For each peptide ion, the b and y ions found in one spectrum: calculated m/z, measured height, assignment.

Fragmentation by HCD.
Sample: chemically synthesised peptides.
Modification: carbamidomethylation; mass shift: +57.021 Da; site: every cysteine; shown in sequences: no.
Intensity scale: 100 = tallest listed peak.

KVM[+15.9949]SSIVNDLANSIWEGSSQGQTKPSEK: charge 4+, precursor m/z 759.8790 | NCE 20
147.113/4% "y1", 381.215/8% "b7++", 438.236/5% "b8++", 460.240/6% "y4", 495.750/39% "b9++", 552.292/29% "b10++", 587.810/18% "b11++", 588.796/5% "y11++",
617.307/21% "y12++", 644.832/5% "b12++", 645.313/10% "y18+++", 662.354/34% "b6", 681.828/21% "y13++", 688.348/22% "b13++", 721.350/7% "y20+++", 744.890/5% "b14++",
761.423/27% "b7", 774.868/100% "y14++", 831.410/28% "y15++", 859.759/4% "b24+++", 874.926/27% "y16++", 902.451/6% "b16++", 931.948/65% "y17++", 967.466/89% "y18++",
974.478/4% "b18++", 990.492/44% "b9", 1024.008/15% "y19++", 1081.522/9% "y20++", 1082.023/14% "b20++", 1138.543/15% "y21++", 1174.614/5% "b11"

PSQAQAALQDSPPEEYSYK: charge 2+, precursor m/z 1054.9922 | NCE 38
147.113/31% "y1", 185.092/37% "b2", 310.176/26% "y2", 313.151/100% "b3", 384.188/68% "b4", 397.208/41% "y3", 512.246/34% "b5", 560.271/40% "y4",
583.283/15% "b6", 654.321/17% "b7", 689.314/18% "y5", 915.409/21% "y7", 1012.462/55% "y8", 1099.494/14% "y9"

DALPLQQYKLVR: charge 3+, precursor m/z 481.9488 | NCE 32
175.119/10% "y1", 187.071/31% "b2", 258.187/1% "y4++", 274.187/4% "y2", 300.155/5% "b3", 339.719/1% "y5++", 387.271/9% "y3", 403.748/1% "y6++",
467.777/13% "y7++", 515.366/8% "y4", 524.319/25% "y8++", 572.846/100% "y9++", 629.388/8% "y10++", 678.430/14% "y5", 806.488/24% "y6", 934.547/29% "y7",
1047.631/9% "y8", 1144.684/1% "y9"

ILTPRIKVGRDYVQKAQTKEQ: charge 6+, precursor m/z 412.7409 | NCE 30
147.076/100% "y1", 227.175/24% "b2", 276.119/11% "y2", 317.164/5% "y5++", 352.682/8% "y6++", 404.214/32% "y3", 408.219/9% "y10+++", 416.730/25% "y7++",
471.617/3% "b12+++", 480.759/12% "y8++", 504.640/56% "b13+++", 505.262/76% "y4", 517.602/18% "y13+++", 530.293/15% "y9++", 550.625/20% "y14+++", 611.825/4% "y10++",
631.018/5% "y16+++", 633.320/49% "y5", 704.357/60% "y6", 756.456/8% "b13++", 820.486/6% "b14++", 832.452/17% "y7"

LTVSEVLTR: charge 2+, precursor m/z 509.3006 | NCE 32
175.119/11% "y1", 215.139/24% "b2", 276.167/5% "y2", 389.251/11% "y3", 401.239/2% "b4", 402.235/1% "y7++", 488.319/21% "y4", 617.362/20% "y5",
704.394/100% "y6", 803.462/84% "y7", 904.510/27% "y8"

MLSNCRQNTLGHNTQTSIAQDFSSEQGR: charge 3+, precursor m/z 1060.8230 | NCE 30
175.119/9% "y1", 232.140/10% "y2", 245.132/7% "b2", 360.199/25% "y3", 576.274/8% "y5", 663.306/29% "y6", 706.830/34% "b12++", 763.851/53% "b13++",
810.374/75% "y7", 814.375/22% "b14++", 878.404/34% "b15++", 925.401/30% "y8", 928.928/13% "b16++", 953.438/9% "y17++", 972.444/8% "b17++", 981.949/7% "y18++",
1004.440/10% "b8", 1028.986/14% "b18++", 1053.460/42% "y9", 1064.505/11% "b19++", 1105.488/16% "b9", 1124.497/100% "y10", 1186.047/11% "b21++", 1218.572/36% "b10",
1237.581/28% "y11", 1275.593/49% "b11", 1324.613/47% "y12", 1412.652/17% "b12", 1425.661/42% "y13", 1553.719/13% "y14", 1654.767/18% "y15", 1768.810/14% "y16"

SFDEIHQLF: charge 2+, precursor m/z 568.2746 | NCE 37
166.086/100% "y1", 235.108/67% "b2", 279.170/8% "y2", 350.135/33% "b3", 407.229/9% "y3", 479.177/14% "b4", 544.288/62% "y4", 592.261/5% "b5",
657.372/13% "y5", 729.320/18% "b6", 786.414/8% "y6", 857.379/28% "b7", 901.441/29% "y7"

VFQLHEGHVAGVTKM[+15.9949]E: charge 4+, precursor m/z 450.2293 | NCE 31
148.060/11% "y1", 247.144/16% "b2", 295.096/71% "y2", 312.157/3% "y5++", 316.828/8% "b8+++", 375.203/8% "b3", 423.191/40% "y3", 437.543/8% "y12+++",
474.738/100% "b8++", 475.238/48% "y13+++", 494.250/5% "y9++", 517.924/5% "y14+++", 524.238/65% "y4", 566.947/37% "y15+++", 587.282/11% "y11++", 588.301/19% "b11++",
623.307/10% "y5", 655.812/37% "y12++", 680.328/97% "y6", 712.354/45% "y13++", 751.365/87% "y7", 811.410/9% "b7", 948.469/12% "b8", 1044.514/4% "y10",
1173.557/5% "y11", 1175.596/4% "b11"

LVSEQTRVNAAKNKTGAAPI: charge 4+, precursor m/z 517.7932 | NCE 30
132.102/1% "y1", 213.160/23% "b2", 229.155/100% "y2", 300.192/5% "y3", 407.725/1% "b7++", 450.269/2% "y9++", 485.788/1% "y10++", 504.627/1% "y15+++",
514.280/1% "b9++", 521.306/1% "y11++", 529.298/1% "y6", 547.313/2% "y16+++", 547.641/2% "b15+++", 549.799/1% "b10++", 566.648/5% "b16+++", 585.317/1% "b11++",
590.327/4% "y17+++", 614.006/5% "b18+++", 619.338/100% "y18+++", 646.357/3% "b19+++", 652.360/26% "y19+++", 657.393/1% "y7", 705.912/1% "y14++", 706.386/8% "b13++",
756.436/3% "y15++", 771.436/8% "y8", 814.442/81% "b7", 820.466/4% "y16++", 820.958/4% "b15++", 884.987/2% "y17++", 899.531/3% "y9", 928.503/2% "y18++"

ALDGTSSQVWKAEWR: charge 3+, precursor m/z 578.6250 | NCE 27
175.119/1% "y1", 185.128/15% "b2", 300.155/4% "b3", 345.190/1% "y5++", 357.177/1% "b4", 361.198/5% "y2", 438.230/1% "y6++", 487.764/1% "y7++",
490.241/1% "y3", 551.793/1% "y8++", 561.278/3% "y4", 595.309/3% "y9++", 638.825/9% "y10++", 689.349/7% "y11++", 717.860/29% "y12++", 775.373/100% "y13++",
831.915/3% "y14++", 875.452/6% "y6", 974.521/3% "y7", 1102.579/1% "y8"

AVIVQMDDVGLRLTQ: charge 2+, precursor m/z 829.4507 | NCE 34
147.076/37% "y1", 171.113/76% "b2", 248.124/13% "y2", 284.197/100% "b3", 361.208/3% "y3", 383.265/20% "b4", 511.324/4% "b5", 517.309/25% "y4",
630.393/9% "y5", 687.415/65% "y6", 786.483/58% "y7", 901.510/46% "y8", 1016.537/65% "y9", 1028.508/3% "b10", 1147.578/95% "y10", 1275.636/79% "y11",
1297.693/10% "b12", 1374.705/59% "y12", 1410.777/3% "b13", 1487.789/12% "y13", 1511.825/3% "b14"

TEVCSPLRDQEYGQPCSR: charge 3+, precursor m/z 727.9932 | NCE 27
175.119/2% "y1", 231.098/80% "b2", 260.121/4% "y4++", 330.166/18% "b3", 422.182/1% "y3", 434.193/2% "y7++", 490.197/4% "b4", 519.234/31% "y4",
577.229/2% "b5", 593.780/1% "b10++", 647.293/3% "y5", 658.301/5% "b11++", 698.307/4% "y11++", 704.314/18% "y6", 739.833/2% "b12++", 754.849/3% "y12++",
768.343/1% "b13++", 803.376/46% "y13++", 832.373/1% "b14++", 846.892/65% "y14++", 867.378/14% "y7", 926.907/100% "y15++", 943.467/1% "b8", 976.441/83% "y16++",
996.420/4% "y8", 1040.962/3% "y17++", 1058.494/1% "b9", 1124.479/2% "y9", 1186.552/1% "b10", 1239.506/2% "y10", 1315.595/4% "b11", 1535.679/1% "b13",
1663.738/1% "b14"

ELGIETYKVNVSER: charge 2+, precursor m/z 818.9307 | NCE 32
175.119/23% "y1", 243.134/19% "b2", 300.155/66% "b3", 304.162/4% "y2", 391.194/22% "y3", 413.239/12% "b4", 416.238/6% "y7++", 490.262/12% "y4",
497.769/5% "y8++", 542.282/6% "b5", 548.293/17% "y9++", 604.305/61% "y5", 612.815/28% "y10++", 643.330/3% "b6", 669.357/15% "y11++", 697.867/71% "y12++",
703.373/78% "y6", 754.409/24% "y13++", 806.393/3% "b7", 831.468/82% "y7", 934.488/3% "b8", 994.532/69% "y8", 1033.556/7% "b9", 1095.579/89% "y9",
1147.599/2% "b10", 1224.622/100% "y10", 1246.668/2% "b11", 1337.706/6% "y11", 1394.727/22% "y12"

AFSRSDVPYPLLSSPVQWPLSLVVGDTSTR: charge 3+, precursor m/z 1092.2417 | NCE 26
175.119/4% "y1", 276.167/2% "y2", 464.246/17% "y4", 512.248/8% "b9++", 560.775/14% "b10++", 579.273/3% "y5", 617.317/16% "b11++", 622.846/19% "y12++",
636.295/33% "y6", 664.305/11% "b6", 673.859/11% "b12++", 715.886/14% "y13++", 717.375/8% "b13++", 735.363/30% "y7", 760.891/4% "b14++", 763.373/40% "b7",
779.915/3% "y14++", 834.432/23% "y8", 858.951/3% "b16++", 860.426/4% "b8", 877.975/18% "y16++", 921.491/5% "y17++", 922.981/7% "b17++", 947.516/11% "y9",
1016.020/19% "b18++", 1021.549/4% "y19++", 1023.489/41% "b9", 1034.548/18% "y10", 1064.547/8% "b19++", 1126.618/6% "y21++", 1147.632/8% "y11", 1233.626/15% "b11",
1244.684/100% "y12", 1256.676/5% "y23++", 1346.710/14% "b12", 1348.726/6% "b25++", 1430.764/25% "y13", 1433.742/10% "b13", 1520.774/19% "b14", 1558.822/8% "y14",
1716.896/4% "b16", 1754.944/9% "y16", 1844.954/5% "b17", 1929.008/3% "y18"